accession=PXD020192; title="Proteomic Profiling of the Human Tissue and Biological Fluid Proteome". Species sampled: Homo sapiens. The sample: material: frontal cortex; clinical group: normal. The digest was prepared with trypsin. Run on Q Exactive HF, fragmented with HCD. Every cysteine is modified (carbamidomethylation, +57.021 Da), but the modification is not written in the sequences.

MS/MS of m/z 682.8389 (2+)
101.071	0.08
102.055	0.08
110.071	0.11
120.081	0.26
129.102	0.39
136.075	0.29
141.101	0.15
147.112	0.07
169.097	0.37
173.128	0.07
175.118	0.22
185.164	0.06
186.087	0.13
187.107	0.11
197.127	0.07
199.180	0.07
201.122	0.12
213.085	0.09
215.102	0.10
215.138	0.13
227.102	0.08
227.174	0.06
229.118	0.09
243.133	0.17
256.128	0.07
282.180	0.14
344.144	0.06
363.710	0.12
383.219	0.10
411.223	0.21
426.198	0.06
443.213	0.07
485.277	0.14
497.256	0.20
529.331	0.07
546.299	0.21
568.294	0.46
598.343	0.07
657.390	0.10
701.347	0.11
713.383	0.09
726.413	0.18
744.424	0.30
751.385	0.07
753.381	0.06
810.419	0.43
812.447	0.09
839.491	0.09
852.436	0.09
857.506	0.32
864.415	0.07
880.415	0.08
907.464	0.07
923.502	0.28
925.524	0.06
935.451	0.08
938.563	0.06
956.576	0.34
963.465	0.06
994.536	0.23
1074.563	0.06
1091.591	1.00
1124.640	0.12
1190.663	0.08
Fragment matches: 102.055 imm E; 120.081 imm F; 175.118 y1; 215.138 a2; 243.133 b2; 497.256 y8++; 701.347 b6; 751.385 y6; 880.415 y7
Proposed peptide: LEEIESLFDNR (90%)
Elemental formula: C59H93N15O22
Calculated monoisotopic mass: 1363.6620 Da
Precursor mass error: +0.9 ppm
Matched intensity: 13%
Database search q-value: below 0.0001
From protein: Proton myo-inositol cotransporter (SLC2A13, Q96QE2)
Measured neutral mass: 1363.663 Da
Order not fixed by the main ion series: L1-E2, L7-N10